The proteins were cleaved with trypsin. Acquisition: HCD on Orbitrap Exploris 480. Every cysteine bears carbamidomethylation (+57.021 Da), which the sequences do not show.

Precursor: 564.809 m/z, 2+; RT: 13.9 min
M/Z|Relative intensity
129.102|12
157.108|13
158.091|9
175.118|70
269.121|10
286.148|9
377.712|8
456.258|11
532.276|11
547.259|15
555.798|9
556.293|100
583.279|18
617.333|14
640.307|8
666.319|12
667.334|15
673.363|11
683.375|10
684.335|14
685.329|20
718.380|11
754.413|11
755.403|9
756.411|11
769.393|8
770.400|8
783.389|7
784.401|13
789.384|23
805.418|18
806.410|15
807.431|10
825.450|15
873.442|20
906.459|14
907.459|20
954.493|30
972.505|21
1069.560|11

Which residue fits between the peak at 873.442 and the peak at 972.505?
Subtraction gives 99.063, which matches the residue mass of valine (V) (99.068).

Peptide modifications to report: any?
No.

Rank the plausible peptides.
1) RVAELNAAER (confidence 99%)

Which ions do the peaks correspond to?
* 157.108 = y1-H2O
* 158.091 = y1-NH3
* 175.118 = y1
* 286.148 = y2-H2O
* 377.712 = b7^2+
* 456.258 = b4
* 555.798 = precursor-H2O^2+
* 556.293 = precursor-NH3^2+
* 673.363 = y6
* 683.375 = b6
* 754.413 = b7
* 784.401 = y7-H2O
* 807.431 = b8-H2O
* 825.450 = b8
* 873.442 = y8
* 954.493 = b9
* 972.505 = y9

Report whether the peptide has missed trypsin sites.
1, namely after R1.

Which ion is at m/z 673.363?
mz=673.363; ion=y6; description=the last 6 residues (LNAAER), charge 1+

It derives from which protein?
Helicase ATP-binding domain-containing protein (drh-3, Q93413), residues 920 to 929.

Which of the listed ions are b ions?
b4, b6, b7, b8 and b9.